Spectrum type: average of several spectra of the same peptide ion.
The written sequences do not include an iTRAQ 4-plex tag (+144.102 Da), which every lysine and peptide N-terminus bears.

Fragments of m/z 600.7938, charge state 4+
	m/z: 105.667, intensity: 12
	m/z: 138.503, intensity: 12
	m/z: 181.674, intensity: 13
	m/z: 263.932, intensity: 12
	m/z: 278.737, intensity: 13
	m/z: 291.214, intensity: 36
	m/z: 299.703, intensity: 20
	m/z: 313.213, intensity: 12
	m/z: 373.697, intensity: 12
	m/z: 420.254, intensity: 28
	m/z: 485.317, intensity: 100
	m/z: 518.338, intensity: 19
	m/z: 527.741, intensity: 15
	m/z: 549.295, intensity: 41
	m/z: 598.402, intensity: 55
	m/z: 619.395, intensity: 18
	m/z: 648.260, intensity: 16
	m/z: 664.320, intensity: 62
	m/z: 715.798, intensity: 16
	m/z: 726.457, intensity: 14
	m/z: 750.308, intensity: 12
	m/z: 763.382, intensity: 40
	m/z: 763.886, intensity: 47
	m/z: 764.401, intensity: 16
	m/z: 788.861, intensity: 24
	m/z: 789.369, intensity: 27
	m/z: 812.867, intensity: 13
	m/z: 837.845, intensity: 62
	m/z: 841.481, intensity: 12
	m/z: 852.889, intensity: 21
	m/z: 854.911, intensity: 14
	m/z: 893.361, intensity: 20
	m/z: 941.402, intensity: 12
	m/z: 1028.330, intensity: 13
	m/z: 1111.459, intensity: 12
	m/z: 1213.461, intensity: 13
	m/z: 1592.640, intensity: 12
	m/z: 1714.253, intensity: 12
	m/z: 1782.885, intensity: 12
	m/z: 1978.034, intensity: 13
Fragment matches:
y1	291.214
y2	420.254
y3	549.295
y4	664.320
y12^2	837.845
b3	485.317
b4	598.402
b5	726.457
b6	841.481
y12-H3PO4^2	788.861
y13-H3PO4^2	852.889
y13-NH3^2	893.361
b12-H3PO4^2	763.382
b12-H3PO4^2 13C	763.886
y12-H3PO4^2 13C	789.369
Plausible peptides: {"LNILQDEESRS(+79.97)NIDEEK": 0.50, "LNILQDEES(+79.97)RSNIDEEK": 0.45}
The doubt is over which residue is modified.

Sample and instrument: Organism: Plasmodium falciparum. The method of fragmentation was HCD.